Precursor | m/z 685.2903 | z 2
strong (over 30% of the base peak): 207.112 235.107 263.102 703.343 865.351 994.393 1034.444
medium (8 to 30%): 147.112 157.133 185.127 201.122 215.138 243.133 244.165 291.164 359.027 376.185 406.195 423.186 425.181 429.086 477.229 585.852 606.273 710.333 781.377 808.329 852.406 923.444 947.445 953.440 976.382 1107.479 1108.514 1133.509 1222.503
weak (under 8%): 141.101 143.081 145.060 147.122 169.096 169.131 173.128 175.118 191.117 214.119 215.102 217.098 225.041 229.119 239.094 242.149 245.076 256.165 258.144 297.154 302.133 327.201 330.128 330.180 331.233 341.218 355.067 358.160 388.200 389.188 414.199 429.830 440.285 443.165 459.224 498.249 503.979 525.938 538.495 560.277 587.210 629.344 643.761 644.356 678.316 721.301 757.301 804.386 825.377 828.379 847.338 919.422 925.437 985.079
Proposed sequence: FDIEGSDEADGSK [0.99]
Modifications: none | Error: -1.5 ppm | Explained intensity: 49% | Bond coverage: 11 of 12 | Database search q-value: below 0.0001 | Source protein: Retinoblastoma-associated protein (RB1, P06400) | Location: 877-889 | Species: Homo sapiens | Neutral mass: 1368.566 Da | Residues the ladder does not order: G11-S12
Peak identities: 145.060: int(GS) | 147.112: y1 | 201.122: int(DI-CO) | 215.138: int(IE-CO) | 229.119: int(DI) | 235.107: a2 | 243.133: int(IE) | 245.076: int(DE) | 263.102: b2 | 291.164: y3 | 358.160: int(DIE) | 376.185: b3 | 406.195: y4 | 477.229: y5 | 606.273: y6 | 721.301: y7 | 808.329: y8 | 847.338: y9-H2O | 865.351: y9 | 976.382: y10-H2O | 994.393: y10 | 1107.479: y11 | 1222.503: y12

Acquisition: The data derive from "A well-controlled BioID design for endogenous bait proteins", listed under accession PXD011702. Sample organism: Homo sapiens. Sample details: strain: HCT116; material: cells; treatment: doxorubicin and biotin; dose: doxorubicin 1 µM; biotin 50 µM; time: 24 h; medium: McCoy's 5A with dialyzed FBS; extract: streptavidin enrichment of biotinylated proteins. The peptides come from proteins digested with trypsin. The spectra were recorded on Q Exactive. Processing: isotope clusters collapsed and converted to charge 1; other peaks left as measured.